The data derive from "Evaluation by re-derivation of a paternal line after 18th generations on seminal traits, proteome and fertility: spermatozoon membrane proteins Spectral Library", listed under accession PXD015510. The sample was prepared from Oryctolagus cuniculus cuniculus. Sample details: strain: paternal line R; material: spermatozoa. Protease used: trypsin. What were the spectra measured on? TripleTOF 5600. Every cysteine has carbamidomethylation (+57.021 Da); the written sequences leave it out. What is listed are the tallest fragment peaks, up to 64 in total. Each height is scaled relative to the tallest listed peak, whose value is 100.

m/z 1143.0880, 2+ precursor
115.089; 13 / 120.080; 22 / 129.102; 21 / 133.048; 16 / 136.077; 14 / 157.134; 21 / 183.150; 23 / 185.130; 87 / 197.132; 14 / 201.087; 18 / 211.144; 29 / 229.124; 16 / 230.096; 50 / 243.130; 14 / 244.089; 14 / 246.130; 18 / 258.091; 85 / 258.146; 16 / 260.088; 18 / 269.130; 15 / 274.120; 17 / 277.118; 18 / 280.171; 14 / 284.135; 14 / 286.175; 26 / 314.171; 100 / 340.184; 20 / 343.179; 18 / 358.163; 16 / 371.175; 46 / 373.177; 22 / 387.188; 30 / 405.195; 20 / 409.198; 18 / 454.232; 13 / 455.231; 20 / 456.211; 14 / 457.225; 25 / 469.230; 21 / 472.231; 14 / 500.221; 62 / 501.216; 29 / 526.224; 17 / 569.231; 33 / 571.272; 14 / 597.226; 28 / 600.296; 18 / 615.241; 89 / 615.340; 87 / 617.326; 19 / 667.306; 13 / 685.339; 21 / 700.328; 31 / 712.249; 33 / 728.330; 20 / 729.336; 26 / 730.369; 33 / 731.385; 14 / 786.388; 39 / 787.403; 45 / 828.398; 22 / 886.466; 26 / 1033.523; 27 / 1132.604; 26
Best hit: LAELPCLEDLVFVGNPLEEK
Confidence in the match: 0.90
Mods: only the fixed ones; Elemental formula: C103H165N23O33S; Precursor error: -2.0 ppm; Bonds covered: 5 of 19; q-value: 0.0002; From protein: Dynein axonemal light chain 1 (DNAL1, G1SSQ9); Species: Oryctolagus cuniculus; Observed mass: 2284.161 Da; Order not fixed by the main ion series: L1-A2, L4-V13, G14-N15, P16-L17, E18-K20
What each peak is:
Imm-F	120.080
y1-H2O+	129.102
a2+	157.134
b2+	185.130
y2-H2O+	258.146
a3+	286.175
b3+	314.171
internal ELP	340.184
internal LED	358.163
internal LPC	371.175
y3-H2O+	387.188
y3+	405.195
internal NPLE	454.232
internal EDLV	457.225
internal PLEE	469.230
internal PCLED	615.241
y5+	615.340
internal PCLEDL	728.330
y7+	786.388